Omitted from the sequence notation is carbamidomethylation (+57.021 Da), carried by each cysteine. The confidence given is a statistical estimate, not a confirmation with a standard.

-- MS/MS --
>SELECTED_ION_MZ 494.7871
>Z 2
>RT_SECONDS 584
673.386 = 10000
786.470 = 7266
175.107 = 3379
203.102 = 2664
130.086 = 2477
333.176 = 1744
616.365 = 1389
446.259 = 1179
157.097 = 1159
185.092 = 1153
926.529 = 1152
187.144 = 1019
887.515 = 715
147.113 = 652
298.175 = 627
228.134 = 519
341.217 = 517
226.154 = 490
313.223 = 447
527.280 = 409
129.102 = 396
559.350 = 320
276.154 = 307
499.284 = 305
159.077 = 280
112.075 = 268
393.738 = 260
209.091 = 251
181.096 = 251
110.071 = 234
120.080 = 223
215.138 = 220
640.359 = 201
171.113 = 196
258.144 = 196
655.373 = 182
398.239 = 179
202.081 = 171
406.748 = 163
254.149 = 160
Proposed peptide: TTIGGLLGEK
Probability correct: 0.99
Next best: none in contention
Molecular formula: C43H77N11O15; Precursor mass error: -0.4 ppm; Bond coverage: 8 of 9; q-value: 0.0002
Fragment annotation:
129.102,y1-H2O
130.086,y1-NH3
147.113,y1
171.113,IG internal
175.107,a2
185.092,b2-H2O
187.144,TI-CO internal
203.102,b2
215.138,TI internal
228.134,IGG internal
258.144,y2-H2O
276.154,y2
298.175,b3-H2O
333.176,y3
341.217,IGGL internal
393.738,y8++
446.259,y4
616.365,y6
655.373,y7-H2O
673.386,y7
786.470,y8
887.515,y9

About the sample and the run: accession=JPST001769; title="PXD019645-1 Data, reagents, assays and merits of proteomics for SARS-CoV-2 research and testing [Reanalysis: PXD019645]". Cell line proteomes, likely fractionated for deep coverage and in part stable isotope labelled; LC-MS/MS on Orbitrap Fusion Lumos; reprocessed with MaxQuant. The digesting enzyme was trypsin. Mass spectrometer used: Orbitrap Fusion Lumos.